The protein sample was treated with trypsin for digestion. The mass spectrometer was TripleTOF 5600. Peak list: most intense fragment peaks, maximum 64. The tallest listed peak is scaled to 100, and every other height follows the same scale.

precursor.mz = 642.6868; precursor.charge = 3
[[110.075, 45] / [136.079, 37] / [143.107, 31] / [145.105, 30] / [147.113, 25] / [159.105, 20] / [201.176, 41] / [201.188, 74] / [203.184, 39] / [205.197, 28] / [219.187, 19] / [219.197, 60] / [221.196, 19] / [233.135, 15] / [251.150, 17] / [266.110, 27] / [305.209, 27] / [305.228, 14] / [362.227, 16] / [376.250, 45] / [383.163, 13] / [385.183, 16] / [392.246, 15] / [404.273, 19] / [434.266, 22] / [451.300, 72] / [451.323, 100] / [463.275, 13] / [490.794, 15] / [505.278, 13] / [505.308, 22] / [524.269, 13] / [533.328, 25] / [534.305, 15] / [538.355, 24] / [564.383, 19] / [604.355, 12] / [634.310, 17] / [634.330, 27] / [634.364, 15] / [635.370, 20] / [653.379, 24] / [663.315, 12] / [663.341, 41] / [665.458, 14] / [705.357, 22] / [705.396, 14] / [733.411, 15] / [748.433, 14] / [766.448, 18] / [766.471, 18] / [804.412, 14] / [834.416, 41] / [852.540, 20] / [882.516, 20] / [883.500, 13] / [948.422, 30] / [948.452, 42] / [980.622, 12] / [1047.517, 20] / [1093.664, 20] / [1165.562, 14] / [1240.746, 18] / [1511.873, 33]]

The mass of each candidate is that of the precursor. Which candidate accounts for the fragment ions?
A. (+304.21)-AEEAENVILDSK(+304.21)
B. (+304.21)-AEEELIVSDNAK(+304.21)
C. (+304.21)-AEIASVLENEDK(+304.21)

A

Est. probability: 99%
Peak labels: y1 (451.323), b1 (376.250), b6 (948.452), b5 (834.416), b3 (634.330), y3 (653.379), y2 (538.355), b7 (1047.517), y3-H2O (635.370), y4 (766.471)